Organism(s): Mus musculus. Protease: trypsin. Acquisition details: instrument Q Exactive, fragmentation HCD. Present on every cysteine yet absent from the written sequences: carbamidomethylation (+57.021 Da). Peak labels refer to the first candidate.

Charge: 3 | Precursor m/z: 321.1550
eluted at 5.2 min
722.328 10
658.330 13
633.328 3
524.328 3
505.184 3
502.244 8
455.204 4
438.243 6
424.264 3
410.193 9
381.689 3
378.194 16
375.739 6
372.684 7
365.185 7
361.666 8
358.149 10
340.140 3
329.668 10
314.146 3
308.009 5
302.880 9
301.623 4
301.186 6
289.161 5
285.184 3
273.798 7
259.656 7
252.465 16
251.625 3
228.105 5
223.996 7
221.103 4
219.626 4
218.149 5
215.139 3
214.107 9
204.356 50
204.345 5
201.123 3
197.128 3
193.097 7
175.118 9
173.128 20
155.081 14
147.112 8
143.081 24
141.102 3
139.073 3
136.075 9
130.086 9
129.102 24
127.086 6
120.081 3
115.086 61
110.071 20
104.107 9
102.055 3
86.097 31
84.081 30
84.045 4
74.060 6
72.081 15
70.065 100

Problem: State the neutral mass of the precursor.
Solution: 960.443 Da, which is the difference m/z − 1.00728 multiplied by 3.

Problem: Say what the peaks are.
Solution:
ion	m/z
y1	147.112
y1^2	74.060
y2	218.149
y3	365.185
y4	502.244
y4^2	251.625
y6	722.328
y6^2	361.666
y7^2	410.193
y7^3	273.798
b2	143.081
y1-H2O	129.102
y1-NH3	130.086
y2-NH3	201.123
y3-CH4SO	301.186
y4-CH4SO	438.243
y4-CH4SO^2	219.626
y6-CH4SO	658.330
y6-CH4SO^2	329.668
y7-CH4SO^2	378.194
a2	115.086
int PG-CO	127.086
int PG	155.081
int GYH	358.149
int PGYH	455.204
int GYHM[Oxidation]	505.184
immonium P	70.065
immonium K-NH3	84.081
immonium H	110.071
immonium Y	136.075

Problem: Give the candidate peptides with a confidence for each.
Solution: AAPGYHM[Oxidation]AK 99%